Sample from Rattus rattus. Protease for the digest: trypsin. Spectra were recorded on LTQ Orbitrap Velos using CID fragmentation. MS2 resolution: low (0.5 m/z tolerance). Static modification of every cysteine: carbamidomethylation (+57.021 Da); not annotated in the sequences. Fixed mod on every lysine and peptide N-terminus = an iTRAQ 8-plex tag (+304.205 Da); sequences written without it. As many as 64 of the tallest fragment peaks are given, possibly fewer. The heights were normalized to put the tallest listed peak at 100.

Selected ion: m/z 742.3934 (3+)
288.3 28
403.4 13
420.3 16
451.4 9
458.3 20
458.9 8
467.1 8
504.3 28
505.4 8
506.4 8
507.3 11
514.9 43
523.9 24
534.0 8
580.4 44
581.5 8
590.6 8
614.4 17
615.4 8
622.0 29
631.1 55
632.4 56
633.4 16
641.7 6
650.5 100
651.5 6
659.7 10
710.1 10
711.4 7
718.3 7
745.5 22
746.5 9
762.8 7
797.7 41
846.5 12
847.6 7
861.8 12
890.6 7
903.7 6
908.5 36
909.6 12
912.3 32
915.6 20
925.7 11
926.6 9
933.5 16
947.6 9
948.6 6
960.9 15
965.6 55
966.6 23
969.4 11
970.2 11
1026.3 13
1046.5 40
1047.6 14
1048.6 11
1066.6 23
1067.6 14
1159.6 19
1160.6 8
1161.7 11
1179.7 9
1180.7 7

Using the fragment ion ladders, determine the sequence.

Precursor: m/z 742.3934; charge: 3+; neutral mass: 2224.158 Da.

The y series is read from the C-terminus and starts from water plus a proton (19.018):
y2 288.3: +269.3 = a gap consistent with L/I + R
y3 403.4: +115.1 = D
y4 504.3: +100.9 = T
y5 632.4: +128.1 = Q
y6 745.5: +113.1 = L/I
y7 908.5: +163.0 = Y
y8 965.6: +57.1 = G
y9 1066.6: +101.0 = T
y10 1179.7: +113.1 = L/I
What is left from the last y ion to MH+: 1045.5 = a stretch that the mass alone does not identify

From the N-terminus, the b series, with one proton (1.007) as its origin:
b1 420.3: +419.3 = D with the terminal +304.21
b2 507.3: +87.0 = S
b ion 846.5: +339.2 = a stretch that the mass alone does not identify
b ion 933.5: +87.0 = S
b ion 1046.5: +113.0 = L/I
b ion 1159.6: +113.1 = L/I

The steps fix DS<339.2>SLLTGYLQTD<269.3>, where a mass stands for residues that they leave open. I and L are not distinguished.

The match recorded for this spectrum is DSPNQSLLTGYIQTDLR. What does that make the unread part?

PNQ weighs 339.154, for the gap of 339.2.
LR weighs 269.185, for the gap of 269.3.
The whole peptide comes to 2224.164 Da, against 2224.158 measured.

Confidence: 99%
Peak identities: 288.3 (y2) | 403.4 (y3) | 420.3 (b1) | 504.3 (y4) | 505.4 (y4 iso1) | 507.3 (b2) | 534.0 (y9^2+) | 580.4 (b8^2+) | 590.6 (y10^2+) | 614.4 (y5-H2O) | 622.0 (b9-H2O^2+) | 631.1 (b9^2+) | 632.4 (y5) | 633.4 (y5 iso1) | 650.5 (b10-H2O^2+) | 659.7 (b10^2+) | 745.5 (y6) | 746.5 (y6 iso1) | 797.7 (b12^2+) | 846.5 (b5) | 847.6 (b5 iso1) | 861.8 (b13^2+) | 890.6 (y7-H2O) | 908.5 (y7) | 909.6 (y7 iso1) | 912.3 (b14^2+) | 915.6 (b6-H2O) | 933.5 (b6) | 947.6 (y8-H2O) | 965.6 (y8) | 966.6 (y8 iso1) | 969.4 (b15^2+) | 1026.3 (b16^2+) | 1046.5 (b7) | 1047.6 (b7 iso1) | 1066.6 (y9) | 1067.6 (y9 iso1) | 1159.6 (b8) | 1160.6 (b8 iso1) | 1161.7 (y10-H2O) | 1179.7 (y10) | 1180.7 (y10 iso1)